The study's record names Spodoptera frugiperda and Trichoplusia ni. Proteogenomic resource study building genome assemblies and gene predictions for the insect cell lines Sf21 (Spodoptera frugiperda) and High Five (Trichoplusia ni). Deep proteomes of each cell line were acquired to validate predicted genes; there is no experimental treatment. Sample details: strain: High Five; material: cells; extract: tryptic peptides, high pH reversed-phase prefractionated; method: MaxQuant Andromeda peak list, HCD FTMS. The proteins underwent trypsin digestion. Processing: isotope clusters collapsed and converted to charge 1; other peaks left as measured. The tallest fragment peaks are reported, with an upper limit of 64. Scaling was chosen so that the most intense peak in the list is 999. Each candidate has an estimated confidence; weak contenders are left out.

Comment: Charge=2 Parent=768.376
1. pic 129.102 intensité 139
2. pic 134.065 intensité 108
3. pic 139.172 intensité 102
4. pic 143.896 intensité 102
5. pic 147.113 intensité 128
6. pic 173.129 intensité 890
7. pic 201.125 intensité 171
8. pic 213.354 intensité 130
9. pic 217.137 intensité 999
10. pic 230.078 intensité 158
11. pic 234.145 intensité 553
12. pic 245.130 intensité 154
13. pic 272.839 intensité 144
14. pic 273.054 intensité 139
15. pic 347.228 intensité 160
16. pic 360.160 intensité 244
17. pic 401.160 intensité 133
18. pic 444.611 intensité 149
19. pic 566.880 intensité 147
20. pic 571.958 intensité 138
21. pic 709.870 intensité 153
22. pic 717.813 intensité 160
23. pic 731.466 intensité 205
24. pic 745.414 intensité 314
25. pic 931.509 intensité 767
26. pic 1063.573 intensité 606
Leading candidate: MLDNMSVEVEQIK
How sure: 0.90
Other possibilities: n/a
Modified residues: none | Monoisotopic mass: 1534.7371 Da | Residues the ladder does not order: M1-L2, N4-M5, S6-V7, E8-I12
Annotated peaks:
147.113 y1
745.414 y6
931.509 y8
245.130 b2
360.160 b3
129.102 y1-H2O
217.137 a2